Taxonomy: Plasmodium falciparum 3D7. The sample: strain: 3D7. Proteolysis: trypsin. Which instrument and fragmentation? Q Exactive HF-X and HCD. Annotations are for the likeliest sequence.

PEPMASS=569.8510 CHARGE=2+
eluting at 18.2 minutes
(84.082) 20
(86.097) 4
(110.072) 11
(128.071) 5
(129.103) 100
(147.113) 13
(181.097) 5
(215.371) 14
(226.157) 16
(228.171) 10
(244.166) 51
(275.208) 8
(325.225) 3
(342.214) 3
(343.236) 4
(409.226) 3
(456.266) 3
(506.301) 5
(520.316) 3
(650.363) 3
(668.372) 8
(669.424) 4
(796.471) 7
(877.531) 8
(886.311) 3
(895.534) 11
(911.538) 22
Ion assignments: 147.113 is y1+, 244.166 is y2+, 343.236 is y3+, 669.424 is y6+, 911.538 is y8+, 456.266 is y8++, 520.316 is y9++, 228.171 is b2+, 342.214 is b3+, 668.372 is b6+, 796.471 is b7+, 895.534 is b8+, 129.103 is y1-H2O+, 226.157 is y2-H2O+, 325.225 is y3-H2O+, 650.363 is b6-H2O+, 877.531 is b8-H2O+, 84.082 is Imm-K-NH3
Call: VKNQTPKVPK [0.99]
Elemental formula: C51H91N15O14; Mass error: +0.4 ppm; Backbone bonds with an ion: 8 of 9; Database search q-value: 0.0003; Protein match: Small ribosomal subunit protein eS30 (RPS30, O96269); Order not shown by the fragments: T5-P6